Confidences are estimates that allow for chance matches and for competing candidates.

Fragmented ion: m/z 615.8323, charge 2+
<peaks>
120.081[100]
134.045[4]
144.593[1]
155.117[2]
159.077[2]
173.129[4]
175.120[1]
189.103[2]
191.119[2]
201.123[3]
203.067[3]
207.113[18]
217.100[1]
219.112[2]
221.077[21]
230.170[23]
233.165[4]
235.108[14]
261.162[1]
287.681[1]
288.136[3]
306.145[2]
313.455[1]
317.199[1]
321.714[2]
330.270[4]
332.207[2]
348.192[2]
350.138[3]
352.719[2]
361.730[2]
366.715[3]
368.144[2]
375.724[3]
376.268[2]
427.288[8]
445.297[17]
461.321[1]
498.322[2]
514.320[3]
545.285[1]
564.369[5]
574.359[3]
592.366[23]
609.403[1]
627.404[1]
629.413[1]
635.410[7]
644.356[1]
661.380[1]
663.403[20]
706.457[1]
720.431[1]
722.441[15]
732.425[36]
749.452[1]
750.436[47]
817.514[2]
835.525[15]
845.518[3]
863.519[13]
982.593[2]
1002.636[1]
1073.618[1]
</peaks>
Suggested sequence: K(+229.16)SFASLFSD
P(correct): 90%
Modified residues: a TMT 6/10/11-plex tag on K1; Formula: C54[13C]4H88N11[15N]O17; Precursor mass error: +0.4 ppm; Share of listed intensity explained: 91%; Backbone bonds with an ion: 7 of 8; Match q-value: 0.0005; Neutral mass: 1229.650 Da
Identified fragments:
- Imm-F, 120.08
- y1, 134.05
- internal AS, 159.08
- internal SL-CO, 173.13
- internal FA-CO, 191.12
- internal SL, 201.12
- y2-H2O, 203.07
- internal SF-CO, 207.11
- internal FA, 219.11
- y2, 221.08
- intact tag, 230.17
- internal LF-CO, 233.17
- internal SF, 235.11
- internal LF, 261.16
- internal SFA-H2O, 288.14
- internal SFA, 306.15
- a1, 330.27
- b4 2+, 332.21
- internal SLF, 348.19
- y3-H2O, 350.14
- b5-H2O 2+, 366.72
- y3, 368.14
- b5 2+, 375.72
- b2-H2O, 427.29
- b2, 445.30
- a3, 564.37
- b3-H2O, 574.36
- b3, 592.37
- a4, 635.41
- b4, 663.40
- a5, 722.44
- b5-H2O, 732.43
- b5, 750.44
- a6, 835.53
- b6, 863.52

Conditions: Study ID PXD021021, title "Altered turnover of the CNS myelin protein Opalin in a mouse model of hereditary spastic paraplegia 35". Sampled organism(s): Mus musculus. Proteolysis: trypsin. Data were collected on LTQ Orbitrap Velos. Processing: isotope clusters collapsed and converted to charge 1; other peaks left as measured.